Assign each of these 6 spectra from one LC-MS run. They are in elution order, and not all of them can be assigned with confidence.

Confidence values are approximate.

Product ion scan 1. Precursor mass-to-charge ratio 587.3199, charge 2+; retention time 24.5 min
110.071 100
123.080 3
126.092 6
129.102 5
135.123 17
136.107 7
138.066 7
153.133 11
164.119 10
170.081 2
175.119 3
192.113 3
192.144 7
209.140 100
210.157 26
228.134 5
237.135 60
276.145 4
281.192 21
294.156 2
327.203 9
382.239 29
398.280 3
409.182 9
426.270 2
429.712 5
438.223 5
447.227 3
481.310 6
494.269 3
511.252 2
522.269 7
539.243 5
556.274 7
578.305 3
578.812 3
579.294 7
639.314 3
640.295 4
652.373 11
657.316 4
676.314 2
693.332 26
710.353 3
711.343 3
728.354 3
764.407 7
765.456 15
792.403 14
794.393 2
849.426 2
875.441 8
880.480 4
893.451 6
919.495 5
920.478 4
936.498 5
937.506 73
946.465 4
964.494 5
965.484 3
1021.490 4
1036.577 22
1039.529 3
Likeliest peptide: unassigned
Measured neutral mass: 1172.625 Da

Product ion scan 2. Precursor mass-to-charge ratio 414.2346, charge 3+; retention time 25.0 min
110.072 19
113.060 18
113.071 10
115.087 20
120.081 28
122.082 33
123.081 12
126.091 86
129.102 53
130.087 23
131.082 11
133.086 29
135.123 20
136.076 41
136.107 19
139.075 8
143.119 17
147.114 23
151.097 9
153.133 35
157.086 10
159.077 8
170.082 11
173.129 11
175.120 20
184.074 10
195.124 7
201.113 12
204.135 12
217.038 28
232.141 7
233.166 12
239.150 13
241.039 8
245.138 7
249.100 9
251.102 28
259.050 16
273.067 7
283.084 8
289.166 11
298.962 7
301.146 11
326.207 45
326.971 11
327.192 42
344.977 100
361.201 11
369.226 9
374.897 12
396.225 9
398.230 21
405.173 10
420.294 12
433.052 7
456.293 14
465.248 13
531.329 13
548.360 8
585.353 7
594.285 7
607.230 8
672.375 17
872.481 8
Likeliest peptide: no confident match
Measured neutral mass: 1239.682 Da

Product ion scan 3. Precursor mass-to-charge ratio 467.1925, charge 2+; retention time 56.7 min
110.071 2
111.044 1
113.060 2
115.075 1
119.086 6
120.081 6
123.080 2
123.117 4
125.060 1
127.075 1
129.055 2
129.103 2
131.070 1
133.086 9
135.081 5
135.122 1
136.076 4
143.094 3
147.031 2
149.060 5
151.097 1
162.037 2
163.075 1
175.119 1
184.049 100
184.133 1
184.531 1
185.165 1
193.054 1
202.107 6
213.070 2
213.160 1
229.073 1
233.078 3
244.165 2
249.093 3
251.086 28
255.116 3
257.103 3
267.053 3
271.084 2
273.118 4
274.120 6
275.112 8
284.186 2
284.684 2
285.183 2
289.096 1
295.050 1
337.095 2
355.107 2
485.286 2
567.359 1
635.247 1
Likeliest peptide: unidentified
Measured neutral mass: 932.370 Da

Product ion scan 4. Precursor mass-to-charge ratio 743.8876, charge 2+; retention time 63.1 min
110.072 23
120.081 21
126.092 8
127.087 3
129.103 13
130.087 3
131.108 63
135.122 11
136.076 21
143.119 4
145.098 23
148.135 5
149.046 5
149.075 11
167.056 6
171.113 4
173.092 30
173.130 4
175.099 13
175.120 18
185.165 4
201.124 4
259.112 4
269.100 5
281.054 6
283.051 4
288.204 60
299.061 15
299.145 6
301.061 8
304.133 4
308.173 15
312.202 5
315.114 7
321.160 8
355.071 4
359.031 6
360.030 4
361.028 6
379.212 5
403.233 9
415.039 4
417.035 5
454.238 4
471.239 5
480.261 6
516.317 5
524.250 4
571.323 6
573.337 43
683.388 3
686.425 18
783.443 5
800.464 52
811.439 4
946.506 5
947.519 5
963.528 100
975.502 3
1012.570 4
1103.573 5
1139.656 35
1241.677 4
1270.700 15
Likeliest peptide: none found
Measured neutral mass: 1485.761 Da

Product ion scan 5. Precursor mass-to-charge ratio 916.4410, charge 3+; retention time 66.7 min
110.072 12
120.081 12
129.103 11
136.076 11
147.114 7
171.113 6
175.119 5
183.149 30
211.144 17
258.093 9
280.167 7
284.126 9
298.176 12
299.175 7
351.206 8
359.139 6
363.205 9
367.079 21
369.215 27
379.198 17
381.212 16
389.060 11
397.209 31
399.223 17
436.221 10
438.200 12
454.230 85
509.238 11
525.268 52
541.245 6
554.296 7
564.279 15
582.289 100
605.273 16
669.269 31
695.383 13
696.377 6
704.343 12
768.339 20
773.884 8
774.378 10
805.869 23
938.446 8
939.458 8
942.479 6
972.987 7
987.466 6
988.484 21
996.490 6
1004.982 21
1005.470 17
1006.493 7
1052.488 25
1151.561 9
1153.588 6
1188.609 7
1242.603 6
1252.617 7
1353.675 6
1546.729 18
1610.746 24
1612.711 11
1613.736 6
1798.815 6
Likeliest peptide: [Gln->pyro-Glu]-QATLGAGLPISTPC[Carbamidomethyl]TTVNK[Malonyl]VC[Carbamidomethyl]ASGM[Oxidation]K 90%
Formula: C114H191N31O41S3 | Monoisotopic mass: 2746.2976 Da | Intensity explained: 58% | Backbone bonds with an ion: 10 of 25 | Measured neutral mass: 2746.301 Da
Marked peaks:
110.072 12 ?
120.081 12 ?
129.103 11 y1-H2O
136.076 11 ?
147.114 7 y1
171.113 6 internal LG
175.119 5 ?
183.149 30 internal LP-CO
211.144 17 internal LP
258.093 9 internal PC[Carbamidomethyl]
280.167 7 internal PIS-H2O
284.126 9 b3
298.176 12 internal PIS
299.175 7 ?
351.206 8 ?
359.139 6 internal TPC[Carbamidomethyl]
363.205 9 ?
367.079 21 ?
369.215 27 a4
379.198 17 b4-H2O
381.212 16 ?
389.060 11 ?
397.209 31 b4
399.223 17 internal PIST
436.221 10 b5-H2O
438.200 12 y4
454.230 85 b5
509.238 11 y5
525.268 52 b6
541.245 6 ?
554.296 7 a7
564.279 15 b7-H2O
582.289 100 b7
605.273 16 y6-CH4SO
669.269 31 y6
695.383 13 ?
696.377 6 ?
704.343 12 y7-CH4SO
768.339 20 y7
773.884 8 ?
774.378 10 ?
805.869 23 ?
938.446 8 ?
939.458 8 ?
942.479 6 ?
972.987 7 ?
987.466 6 ?
988.484 21 ?
996.490 6 ?
1004.982 21 ?
1005.470 17 ?
1006.493 7 ?
1052.488 25 ?
1151.561 9 ?
1153.588 6 ?
1188.609 7 ?
1242.603 6 ?
1252.617 7 ?
1353.675 6 ?
1546.729 18 ?
1610.746 24 ?
1612.711 11 ?
1613.736 6 ?
1798.815 6 ?

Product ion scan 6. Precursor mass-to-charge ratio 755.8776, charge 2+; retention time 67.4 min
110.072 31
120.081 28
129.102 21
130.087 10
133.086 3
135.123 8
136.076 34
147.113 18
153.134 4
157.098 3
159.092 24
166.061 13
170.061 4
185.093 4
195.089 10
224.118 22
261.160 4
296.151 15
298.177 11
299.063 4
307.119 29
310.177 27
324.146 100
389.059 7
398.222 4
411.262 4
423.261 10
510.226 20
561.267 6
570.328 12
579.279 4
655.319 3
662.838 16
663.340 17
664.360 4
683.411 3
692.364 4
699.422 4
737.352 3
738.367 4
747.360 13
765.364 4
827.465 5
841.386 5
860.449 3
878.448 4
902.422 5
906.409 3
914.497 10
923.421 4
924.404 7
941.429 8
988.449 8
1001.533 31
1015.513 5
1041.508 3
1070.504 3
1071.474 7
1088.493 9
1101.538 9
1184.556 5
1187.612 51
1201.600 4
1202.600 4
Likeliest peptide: WHWSSGSLFLYK 99%
Formula: C75H99N17O17 | Monoisotopic mass: 1509.7405 Da | Intensity explained: 68% | Backbone bonds with an ion: 10 of 11 | Measured neutral mass: 1509.741 Da
Marked peaks:
110.072 31 imm(H)
120.081 28 imm(F)
129.102 21 y1-H2O
130.087 10 y1-NH3
133.086 3 ?
135.123 8 ?
136.076 34 imm(Y)
147.113 18 y1
153.134 4 ?
157.098 3 ?
159.092 24 imm(W)
166.061 13 ?
170.061 4 ?
185.093 4 ?
195.089 10 ?
224.118 22 ?
261.160 4 internal LF
296.151 15 a2
298.177 11 ?
299.063 4 ?
307.119 29 ?
310.177 27 y2
324.146 100 b2
389.059 7 ?
398.222 4 ?
411.262 4 ?
423.261 10 y3
510.226 20 b3
561.267 6 ?
570.328 12 y4
579.279 4 ?
655.319 3 ?
662.838 16 y11(2+)
663.340 17 y11(2+) isotope
664.360 4 ?
683.411 3 y5
692.364 4 ?
699.422 4 ?
737.352 3 ?
738.367 4 ?
747.360 13 precursor-NH3(2+)
765.364 4 ?
827.465 5 y7
841.386 5 ?
860.449 3 ?
878.448 4 ?
902.422 5 ?
906.409 3 ?
914.497 10 y8
923.421 4 b8-H2O
924.404 7 ?
941.429 8 b8
988.449 8 ?
1001.533 31 y9
1015.513 5 ?
1041.508 3 ?
1070.504 3 ?
1071.474 7 ?
1088.493 9 b9
1101.538 9 ?
1184.556 5 ?
1187.612 51 y10
1201.600 4 ?
1202.600 4 ?

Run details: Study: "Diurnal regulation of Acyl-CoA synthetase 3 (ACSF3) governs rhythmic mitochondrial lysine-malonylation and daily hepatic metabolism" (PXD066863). Sample species: Mus musculus. The study asks how the mitochondrial enzyme ACSF3 drives daily rhythms of protein lysine malonylation and hepatic metabolism. Livers from control shRNA and Acsf3 knockdown mice were collected around the clock, spiked with a common heavy SILAC liver reference, and malonylated peptides were enriched and quantified. Sample details: material: liver; genotype: Acsf3 knockdown (sh-Acsf3); time: 21 hour; extract: anti-malonyl-lysine antibody enrichment; spike-in: heavy SILAC liver reference mix. The digesting enzyme was trypsin. Run on Orbitrap Exploris 480, fragmented with HCD.